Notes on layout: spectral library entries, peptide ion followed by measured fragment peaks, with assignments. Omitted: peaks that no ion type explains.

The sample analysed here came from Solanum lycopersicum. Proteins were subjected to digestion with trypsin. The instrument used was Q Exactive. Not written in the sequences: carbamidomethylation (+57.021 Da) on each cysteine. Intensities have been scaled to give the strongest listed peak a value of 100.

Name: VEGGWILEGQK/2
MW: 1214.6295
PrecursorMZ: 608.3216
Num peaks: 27
129.102 50 y1-H2O
130.086 13 y1-NH3
147.113 43 y1
159.092 29 immonium W
186.087 5 int GQ
199.180 27 int IL-CO
201.123 100 a2
215.139 5 int LE-CO
227.175 20 int IL
229.118 46 b2
243.134 5 int LE
257.160 4 y2-H2O
258.145 5 a3
286.140 30 b3
301.130 21 int GGW
332.192 54 y3
414.213 6 int GGWI
443.222 10 y4-H2O
461.232 44 y4
574.319 47 y5
687.401 27 y6
873.487 12 y7
930.493 17 y8
987.526 65 y9
1098.552 4 y10-H2O
1099.545 4 y10-NH3
1116.564 28 y10
Probability: 0.99

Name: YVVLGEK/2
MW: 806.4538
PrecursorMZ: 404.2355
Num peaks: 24
129.102 17 y1-H2O
130.086 10 y1-NH3
136.076 100 immonium Y
143.118 2 int LG-CO
147.113 22 y1
171.112 3 int LG
171.149 2 int VV-CO
185.165 9 int VL-CO
187.072 2 int GE
199.144 3 int VV
213.160 9 int VL
235.144 58 a2
258.145 6 y2-H2O
263.139 12 b2
270.181 5 int VLG
276.155 4 y2
300.156 3 int LGE
315.165 2 y3-H2O
333.177 29 y3
399.224 3 int VLGE
446.261 25 y4
527.317 2 y5-H2O
545.330 39 y5
644.398 13 y6
Probability: 0.99

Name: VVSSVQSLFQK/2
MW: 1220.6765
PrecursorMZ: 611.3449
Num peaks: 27
120.081 46 immonium F
129.103 10 y1-H2O
130.086 9 y1-NH3
147.113 10 y1
169.097 2 int VS-H2O
171.149 100 a2
187.108 6 int VS
199.144 40 b2
201.124 3 int SL
228.134 6 int VQ
257.161 3 y2-H2O
258.145 7 y2-NH3
275.172 7 y2
276.134 6 int FQ
329.182 3 int QSL
355.198 8 b4-H2O
402.201 2 int SSVQ
422.240 22 y3
535.323 7 y4
622.355 22 y5
732.405 3 y6-H2O
733.391 13 y6-NH3
750.411 18 y6
849.484 12 y7
936.514 13 y8
1023.548 67 y9
1122.607 6 y10
Probability: 0.99

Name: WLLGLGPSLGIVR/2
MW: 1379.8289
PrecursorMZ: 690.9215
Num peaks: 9
159.091 17 immonium W
175.119 15 y1
272.177 82 a2
300.171 45 b2
741.462 42 y7
798.484 100 y8
911.566 21 y9
968.592 92 y10
1081.672 78 y11
Probability: 0.85
Alternative assignments: WILGLGPSLGIVR (0.05); WILGLGPSLGLVR (0.05)